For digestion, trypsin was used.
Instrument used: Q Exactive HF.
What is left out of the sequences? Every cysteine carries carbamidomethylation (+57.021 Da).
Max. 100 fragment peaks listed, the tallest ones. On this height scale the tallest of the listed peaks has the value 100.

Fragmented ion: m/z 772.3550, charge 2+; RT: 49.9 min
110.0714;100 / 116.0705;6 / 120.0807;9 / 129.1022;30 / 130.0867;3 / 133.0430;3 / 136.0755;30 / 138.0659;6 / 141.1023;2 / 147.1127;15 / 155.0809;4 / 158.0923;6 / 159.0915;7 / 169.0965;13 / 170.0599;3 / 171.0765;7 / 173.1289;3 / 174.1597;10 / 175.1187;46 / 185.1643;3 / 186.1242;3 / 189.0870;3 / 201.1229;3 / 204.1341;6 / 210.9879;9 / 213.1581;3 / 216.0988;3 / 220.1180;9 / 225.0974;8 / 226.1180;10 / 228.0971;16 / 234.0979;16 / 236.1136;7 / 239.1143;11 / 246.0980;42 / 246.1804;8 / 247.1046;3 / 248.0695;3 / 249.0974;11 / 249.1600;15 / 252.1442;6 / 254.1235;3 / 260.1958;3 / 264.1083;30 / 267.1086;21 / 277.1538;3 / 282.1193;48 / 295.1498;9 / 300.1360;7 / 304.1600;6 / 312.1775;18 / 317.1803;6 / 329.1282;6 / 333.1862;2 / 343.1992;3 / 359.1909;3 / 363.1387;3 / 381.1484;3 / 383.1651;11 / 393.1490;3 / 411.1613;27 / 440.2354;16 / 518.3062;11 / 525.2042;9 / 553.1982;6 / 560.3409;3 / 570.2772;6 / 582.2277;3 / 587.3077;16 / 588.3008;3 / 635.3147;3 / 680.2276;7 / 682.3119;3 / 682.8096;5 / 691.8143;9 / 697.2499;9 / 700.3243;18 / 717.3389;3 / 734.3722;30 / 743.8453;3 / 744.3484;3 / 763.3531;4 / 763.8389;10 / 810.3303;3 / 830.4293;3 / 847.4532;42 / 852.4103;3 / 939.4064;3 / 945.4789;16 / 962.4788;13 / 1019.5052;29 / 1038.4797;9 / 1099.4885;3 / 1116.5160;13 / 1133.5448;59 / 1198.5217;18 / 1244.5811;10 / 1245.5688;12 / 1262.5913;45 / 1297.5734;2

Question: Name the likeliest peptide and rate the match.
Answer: GSHENGDIFFQHR, near certain

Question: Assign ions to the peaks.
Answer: 175.1187: y1 | 312.1775: y2 | 440.2354: y3 | 587.3077: y4 | 734.3722: y5 | 847.4532: y6 | 962.4788: y7 | 1019.5052: y8 | 1133.5448: y9 | 1262.5913: y10 | 700.3243: y11^2 | 743.8453: y12^2 | 282.1193: b3 | 411.1613: b4 | 525.2042: b5 | 582.2277: b6 | 697.2499: b7 | 810.3303: b8 | 158.0923: y1-NH3 | 295.1498: y2-NH3 | 570.2772: y4-NH3 | 717.3389: y5-NH3 | 830.4293: y6-NH3 | 1116.5160: y9-NH3 | 1244.5811: y10-H2O | 1245.5688: y10-NH3 | 691.8143: y11-NH3^2 | 264.1083: b3-H2O | 393.1490: b4-H2O | 680.2276: b7-NH3 | 254.1235: a3 | 383.1651: a4 | 763.3531: precursor-H2O^2 | 763.8389: precursor-NH3^2 | 225.0974: internal SH | 239.1143: internal HE-CO | 249.0974: internal HE-H2O | 267.1086: internal HE | 363.1387: internal HEN-H2O | 381.1484: internal HEN | 110.0714: Imm-H | 120.0807: Imm-F | 744.3484: y12^2 iso1

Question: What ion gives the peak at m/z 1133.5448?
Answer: Assignment for m/z 1133.5448: y9, i.e. the last 9 residues (NGDIFFQHR), charge 1+.

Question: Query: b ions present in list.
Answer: b3, b4, b5, b6, b7 and b8.